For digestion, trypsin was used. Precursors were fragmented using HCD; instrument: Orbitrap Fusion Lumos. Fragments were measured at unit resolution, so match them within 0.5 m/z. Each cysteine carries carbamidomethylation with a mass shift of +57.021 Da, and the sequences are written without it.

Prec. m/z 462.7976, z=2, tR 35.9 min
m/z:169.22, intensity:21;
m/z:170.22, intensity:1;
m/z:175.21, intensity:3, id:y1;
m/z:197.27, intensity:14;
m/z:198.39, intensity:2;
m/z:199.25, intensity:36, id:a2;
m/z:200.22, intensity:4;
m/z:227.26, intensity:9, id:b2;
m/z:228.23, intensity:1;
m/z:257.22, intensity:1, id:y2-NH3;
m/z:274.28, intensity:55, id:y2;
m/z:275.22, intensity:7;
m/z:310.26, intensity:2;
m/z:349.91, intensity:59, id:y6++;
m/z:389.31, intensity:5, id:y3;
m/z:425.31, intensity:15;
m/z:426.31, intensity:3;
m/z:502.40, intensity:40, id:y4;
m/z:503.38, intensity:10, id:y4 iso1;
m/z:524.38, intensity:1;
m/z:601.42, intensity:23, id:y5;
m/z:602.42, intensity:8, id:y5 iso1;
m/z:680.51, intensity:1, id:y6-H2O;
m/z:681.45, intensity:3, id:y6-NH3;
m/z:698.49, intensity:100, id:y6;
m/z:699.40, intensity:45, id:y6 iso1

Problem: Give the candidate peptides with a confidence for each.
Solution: IIPVLDVR [99%]

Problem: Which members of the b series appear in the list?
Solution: b2.

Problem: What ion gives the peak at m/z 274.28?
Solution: Ion: y2. m/z: 274.28. Corresponds to the last 2 residues (VR), charge 1+.

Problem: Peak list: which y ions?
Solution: y1, y2, y3, y4, y5 and y6.

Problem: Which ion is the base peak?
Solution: The m/z 698.49 peak is y6, meaning the last 6 residues (PVLDVR), charge 1+.